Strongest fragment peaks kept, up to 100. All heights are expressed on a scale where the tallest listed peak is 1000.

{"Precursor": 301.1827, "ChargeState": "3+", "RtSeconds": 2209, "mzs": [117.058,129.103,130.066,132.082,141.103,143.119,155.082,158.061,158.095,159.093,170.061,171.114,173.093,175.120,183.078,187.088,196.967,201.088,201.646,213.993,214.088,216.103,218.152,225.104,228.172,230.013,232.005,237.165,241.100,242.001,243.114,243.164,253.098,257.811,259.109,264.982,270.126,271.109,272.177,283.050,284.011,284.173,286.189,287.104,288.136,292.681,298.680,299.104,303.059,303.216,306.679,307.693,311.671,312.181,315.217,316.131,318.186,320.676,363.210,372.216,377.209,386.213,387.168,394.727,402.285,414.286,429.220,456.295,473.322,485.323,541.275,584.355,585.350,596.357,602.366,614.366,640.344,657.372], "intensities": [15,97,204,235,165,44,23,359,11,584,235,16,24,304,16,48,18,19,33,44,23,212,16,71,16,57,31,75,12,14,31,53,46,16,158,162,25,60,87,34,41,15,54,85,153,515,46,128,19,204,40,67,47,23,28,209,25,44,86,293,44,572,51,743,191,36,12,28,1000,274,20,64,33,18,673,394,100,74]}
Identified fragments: 143.119 = internal AV-CO | 158.095 = y1-NH3 | 159.093 = immonium W | 171.114 = internal AV | 173.093 = internal EA-CO | 175.120 = y1 | 183.078 = internal EA-H2O | 201.088 = internal EA | 201.646 = y3(2+) | 228.172 = internal VK | 237.165 = y4(2+) | 272.177 = a2 | 286.189 = y2-NH3 | 288.136 = internal WE-CO | 292.681 = y5-H2O(2+) | 303.216 = y2 | 316.131 = internal WE | 386.213 = y6-NH3(2+) | 387.168 = internal WEA | 394.727 = y6(2+) | 402.285 = y3 | 429.220 = b3 | 456.295 = y4-NH3 | 473.322 = y4 | 584.355 = y5-H2O | 602.366 = y5
Top candidate: LWEAVKR
How sure: high
Monoisotopic mass: 900.5181 Da; Explained intensity: 56%; Bond coverage: 6 of 6; Neutral mass: 900.526 Da; Residues the ladder does not order: none

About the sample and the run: The sample originates from Homo sapiens. Proteins were cut into peptides with trypsin. Note that fragmentation was by HCD.